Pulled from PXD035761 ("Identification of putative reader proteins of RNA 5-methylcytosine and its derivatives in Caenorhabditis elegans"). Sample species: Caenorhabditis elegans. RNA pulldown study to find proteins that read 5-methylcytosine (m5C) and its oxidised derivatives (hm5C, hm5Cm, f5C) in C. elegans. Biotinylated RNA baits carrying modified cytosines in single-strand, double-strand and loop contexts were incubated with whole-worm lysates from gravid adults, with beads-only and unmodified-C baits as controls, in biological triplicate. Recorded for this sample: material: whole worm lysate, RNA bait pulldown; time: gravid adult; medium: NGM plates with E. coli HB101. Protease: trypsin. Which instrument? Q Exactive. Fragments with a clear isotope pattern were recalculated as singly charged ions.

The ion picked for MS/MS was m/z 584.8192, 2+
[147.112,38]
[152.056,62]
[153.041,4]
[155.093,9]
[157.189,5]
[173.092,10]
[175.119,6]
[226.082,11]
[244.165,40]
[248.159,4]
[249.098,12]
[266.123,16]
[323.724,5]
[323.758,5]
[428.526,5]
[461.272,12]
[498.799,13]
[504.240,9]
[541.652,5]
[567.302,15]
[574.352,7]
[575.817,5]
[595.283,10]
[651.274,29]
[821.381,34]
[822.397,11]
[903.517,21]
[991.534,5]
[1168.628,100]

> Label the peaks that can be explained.
147.112 [y1+], 461.272 [y4+], 574.352 [y5+], 903.517 [y8+], 266.123 [b2+], 595.283 [b5+], 822.397 [b7+], 249.098 [b2-NH3+], 575.817 [precursor-H2O++], 1168.628 [precursor+]

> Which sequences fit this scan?
HQDTIINSLK 0.99

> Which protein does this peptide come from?
AP-2 complex subunit alpha (apa-2, Q22601), residues 368 to 377.

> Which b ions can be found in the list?
b2, b5 and b7.

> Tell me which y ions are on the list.
y1, y4, y5 and y8.